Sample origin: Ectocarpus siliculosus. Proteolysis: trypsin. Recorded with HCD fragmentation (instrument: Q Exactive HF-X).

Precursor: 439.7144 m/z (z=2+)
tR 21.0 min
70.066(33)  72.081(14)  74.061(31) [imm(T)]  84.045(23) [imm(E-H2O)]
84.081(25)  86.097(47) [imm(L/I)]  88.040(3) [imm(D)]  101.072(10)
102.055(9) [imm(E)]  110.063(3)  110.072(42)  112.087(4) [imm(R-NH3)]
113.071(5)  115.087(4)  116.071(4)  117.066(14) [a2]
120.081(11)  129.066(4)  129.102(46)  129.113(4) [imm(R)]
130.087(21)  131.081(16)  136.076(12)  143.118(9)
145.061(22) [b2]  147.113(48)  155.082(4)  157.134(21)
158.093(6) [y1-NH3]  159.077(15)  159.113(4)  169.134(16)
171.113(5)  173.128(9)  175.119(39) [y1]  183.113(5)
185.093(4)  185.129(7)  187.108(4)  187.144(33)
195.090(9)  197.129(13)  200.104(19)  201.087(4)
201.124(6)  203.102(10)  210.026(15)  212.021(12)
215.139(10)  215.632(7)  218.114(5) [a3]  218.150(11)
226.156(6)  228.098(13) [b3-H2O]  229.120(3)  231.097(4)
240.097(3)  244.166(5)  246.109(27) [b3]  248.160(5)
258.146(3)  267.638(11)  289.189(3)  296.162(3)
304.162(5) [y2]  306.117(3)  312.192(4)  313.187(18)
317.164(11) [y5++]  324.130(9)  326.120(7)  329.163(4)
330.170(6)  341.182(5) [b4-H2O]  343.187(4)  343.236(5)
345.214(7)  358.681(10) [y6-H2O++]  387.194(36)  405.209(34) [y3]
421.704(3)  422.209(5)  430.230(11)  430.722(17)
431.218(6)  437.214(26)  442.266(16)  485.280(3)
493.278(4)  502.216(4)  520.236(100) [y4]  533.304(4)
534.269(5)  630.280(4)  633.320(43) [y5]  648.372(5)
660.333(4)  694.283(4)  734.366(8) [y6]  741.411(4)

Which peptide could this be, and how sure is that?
{"SGTLDTER": "99%"}
Probable co-eluting peptide: HGEIPPTK (2+, m/z 439.74): 147.113 = y1 | 195.090 = b2 | 248.160 = y2 | 324.130 = b3 | 345.214 = y3 | 437.214 = b4 | 442.266 = y4 | 534.269 = b5 | 741.411 = y7